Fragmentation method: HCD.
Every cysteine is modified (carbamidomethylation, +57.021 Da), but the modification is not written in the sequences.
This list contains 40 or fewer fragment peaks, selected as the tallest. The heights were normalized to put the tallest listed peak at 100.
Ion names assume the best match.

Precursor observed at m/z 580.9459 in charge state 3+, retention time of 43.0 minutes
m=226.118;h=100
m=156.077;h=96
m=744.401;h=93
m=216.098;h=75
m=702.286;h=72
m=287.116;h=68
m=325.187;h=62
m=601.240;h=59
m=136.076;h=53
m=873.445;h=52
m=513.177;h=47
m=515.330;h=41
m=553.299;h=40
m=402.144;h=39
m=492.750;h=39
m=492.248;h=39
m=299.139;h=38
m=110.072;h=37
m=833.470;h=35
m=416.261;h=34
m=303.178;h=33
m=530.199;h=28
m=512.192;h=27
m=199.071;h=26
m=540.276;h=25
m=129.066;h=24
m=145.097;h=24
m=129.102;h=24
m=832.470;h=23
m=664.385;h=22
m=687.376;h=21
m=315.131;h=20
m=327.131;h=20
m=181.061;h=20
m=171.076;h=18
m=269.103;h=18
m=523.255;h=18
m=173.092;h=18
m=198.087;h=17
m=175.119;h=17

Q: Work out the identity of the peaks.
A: 156.077 -> y(1), 287.116 -> y(2), 402.144 -> y(3), 530.199 -> y(4), 601.240 -> y(5), 702.286 -> y(6), 216.098 -> b(2), 540.276 -> b(5), 512.192 -> y(4)-H2O, 513.177 -> y(4)-NH3, 198.087 -> b(2)-H2O, 199.071 -> b(2)-NH3, 523.255 -> b(5)-NH3, 145.097 -> internal TA-CO, 173.092 -> internal TA, 226.118 -> internal PQ, 315.131 -> internal AQD, 325.187 -> internal PQV, 553.299 -> internal PQVLD, 110.072 -> imm(H)

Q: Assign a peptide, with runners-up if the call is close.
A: TNPQVLDTGLTAQDMH
Confidence: 0.99
Alternatives: none close
Probable second peptide in the scan: ASQEGGDVLGAR, 2+, precursor 580.29. Ions: 175.119 -> y(1), 303.178 -> y(3), 416.261 -> y(4), 515.330 -> y(5), 687.376 -> y(7), 744.401 -> y(8), 873.445 -> y(9)